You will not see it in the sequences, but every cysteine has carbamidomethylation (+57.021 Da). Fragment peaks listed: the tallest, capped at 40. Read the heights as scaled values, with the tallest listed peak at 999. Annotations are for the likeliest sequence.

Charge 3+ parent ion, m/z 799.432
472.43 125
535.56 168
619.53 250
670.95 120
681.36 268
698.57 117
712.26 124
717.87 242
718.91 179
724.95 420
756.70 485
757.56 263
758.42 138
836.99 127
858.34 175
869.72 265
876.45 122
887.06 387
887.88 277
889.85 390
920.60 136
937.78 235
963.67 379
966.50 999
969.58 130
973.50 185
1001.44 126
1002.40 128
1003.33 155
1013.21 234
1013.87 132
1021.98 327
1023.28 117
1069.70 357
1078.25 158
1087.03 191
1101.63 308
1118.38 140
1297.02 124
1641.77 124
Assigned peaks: y4 at 472.43, y5 +F at 619.53, y6 +H at 756.70, y7 +L at 869.72, y9 +SL at 1069.70, y9²⁺ at 535.56, y11 +QV at 1297.02, y12²⁺ +V at 698.57, b8 at 1001.44, b15²⁺ at 889.85, y6+i at 757.56
Ranked matches:
  LREEEGTWVQVSLLHFVPTR (probable)
Elemental formula: C109H170N30O31
Monoisotopic mass: 2395.2648 Da
Explained intensity: 29%
Cleavages seen: 7 of 19
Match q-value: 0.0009
Protein: Myelin associated glycoprotein (MAG, A0AAA9TU91)
Protein positions: 189-208
Stretches of unproven order: L1-W8, Q10-V11, S12-L13, V17-R20

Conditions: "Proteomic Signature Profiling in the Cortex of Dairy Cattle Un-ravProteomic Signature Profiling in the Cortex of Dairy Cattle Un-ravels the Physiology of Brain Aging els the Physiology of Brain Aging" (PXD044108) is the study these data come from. The origin of the sample is Bos taurus. SDS lysis, sonication, trypsin digestion on S-Trap filters; nanoUPLC C18 column, 201 min gradient, LTQ Orbitrap XL, DDA with CID top 10; label-free quantification. Sample details: material: brain cortex; health: healthy; treatment: aged (16-24 years). Proteins were digested with trypsin. The fragments were produced by CID. MS2 resolution: low (0.5 m/z tolerance).